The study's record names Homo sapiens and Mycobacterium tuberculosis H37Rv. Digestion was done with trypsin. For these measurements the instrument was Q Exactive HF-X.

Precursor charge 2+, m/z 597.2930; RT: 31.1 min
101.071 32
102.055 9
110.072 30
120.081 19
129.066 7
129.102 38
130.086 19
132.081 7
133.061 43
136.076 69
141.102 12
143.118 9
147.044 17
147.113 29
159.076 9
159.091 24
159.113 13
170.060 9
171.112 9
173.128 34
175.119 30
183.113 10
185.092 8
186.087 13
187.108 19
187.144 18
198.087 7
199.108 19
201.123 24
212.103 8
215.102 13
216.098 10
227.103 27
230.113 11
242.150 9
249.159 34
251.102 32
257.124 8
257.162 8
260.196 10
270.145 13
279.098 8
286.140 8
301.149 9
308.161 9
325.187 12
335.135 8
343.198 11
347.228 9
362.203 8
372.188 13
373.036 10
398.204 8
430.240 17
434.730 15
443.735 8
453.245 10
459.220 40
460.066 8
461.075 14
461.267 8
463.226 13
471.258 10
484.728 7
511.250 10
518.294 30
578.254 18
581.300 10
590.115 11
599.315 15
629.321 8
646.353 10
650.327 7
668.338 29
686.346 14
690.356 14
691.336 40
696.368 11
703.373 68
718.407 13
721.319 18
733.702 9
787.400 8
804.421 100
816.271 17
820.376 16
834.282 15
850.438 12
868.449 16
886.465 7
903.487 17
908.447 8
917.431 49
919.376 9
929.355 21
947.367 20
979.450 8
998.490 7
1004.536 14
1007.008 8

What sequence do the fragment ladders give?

The precursor's neutral mass is 1192.571 Da, given m/z 597.2930 and charge 2+.

For the y series, read from the C-terminus and start from water plus a proton (19.018):
y1 147.113: +128.095 = K
y2 260.196: +113.083 = L/I
y3 347.228: +87.032 = S
y4 461.267: +114.039 = N
y5 518.294: +57.027 = G
y6 646.353: +128.059 = Q
y7 703.373: +57.020 = G
y8 804.421: +101.048 = T
y9 903.487: +99.066 = V
y10 1004.536: +101.049 = T
Remaining mass between the last y ion and MH+: 189.04 = M(+15.99) with the terminal +42.01

Matched to (+42.01)-M(+15.99)TVTGQGNSLK, 1192.576 Da calc. The steps do not tell L from I, so the letters chosen there are not shown by the ladders.

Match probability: 99%
Peak annotations:
- 147.11: y1
- 260.20: y2
- 347.23: y3
- 461.27: y4
- 518.29: y5
- 646.35: y6
- 703.37: y7
- 804.42: y8
- 903.49: y9
- 1004.54: y10
- 129.10: y1-H2O
- 130.09: y1-NH3
- 629.32: y6-NH3
- 686.35: y7-NH3
- 787.40: y8-NH3
- 886.47: y9-NH3
- 443.74: y9-NH3++
- 227.10: b2-CH4SO
- 372.19: internal-GNSL
- 101.07: immonium Q
Likely interfering peptide: YLPELDSSNR (2+, m/z 597.29): y1 175.12, y4 463.23, y5 578.25, y6 691.34, y7 820.38, y8 917.43